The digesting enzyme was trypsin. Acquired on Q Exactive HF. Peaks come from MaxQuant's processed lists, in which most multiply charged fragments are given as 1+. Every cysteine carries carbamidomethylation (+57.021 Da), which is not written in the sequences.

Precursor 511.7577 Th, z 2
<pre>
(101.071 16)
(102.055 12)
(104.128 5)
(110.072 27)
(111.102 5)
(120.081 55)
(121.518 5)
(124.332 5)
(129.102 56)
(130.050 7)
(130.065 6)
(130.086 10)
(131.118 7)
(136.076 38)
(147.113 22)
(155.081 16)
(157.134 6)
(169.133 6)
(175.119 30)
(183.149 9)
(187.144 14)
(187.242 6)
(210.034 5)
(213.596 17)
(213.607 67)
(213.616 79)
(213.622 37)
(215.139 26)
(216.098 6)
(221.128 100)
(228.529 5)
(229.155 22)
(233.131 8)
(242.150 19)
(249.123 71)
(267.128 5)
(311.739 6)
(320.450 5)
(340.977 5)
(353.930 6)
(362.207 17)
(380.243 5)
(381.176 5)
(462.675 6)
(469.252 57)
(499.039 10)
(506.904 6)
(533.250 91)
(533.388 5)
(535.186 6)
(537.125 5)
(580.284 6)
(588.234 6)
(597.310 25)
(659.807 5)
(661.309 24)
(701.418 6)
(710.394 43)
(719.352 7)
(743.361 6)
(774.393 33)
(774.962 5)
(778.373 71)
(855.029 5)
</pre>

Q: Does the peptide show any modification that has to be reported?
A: Yes; oxidation on M7.

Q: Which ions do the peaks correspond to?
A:
mz,ion
175.12,y1 +R
533.25,y4 +PNM[Oxidation]
267.13,y4²⁺
661.31,y5 +Q
774.39,y6 +I
249.12,b2 +TF
362.21,b3 +I
469.25,y4-CH4SO
597.31,y5-CH4SO
710.39,y6-CH4SO
221.13,a2
101.07,Imm-Q
120.08,Imm-F

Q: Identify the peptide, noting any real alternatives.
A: TFIQPNM[Oxidation]R, probability 98%

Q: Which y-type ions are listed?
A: y1, y4, y5 and y6.

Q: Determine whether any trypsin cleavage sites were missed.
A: Zero missed sites.

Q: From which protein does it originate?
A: Amidophosphoribosyltransferase (PPAT, Q06203), residues 356 to 363.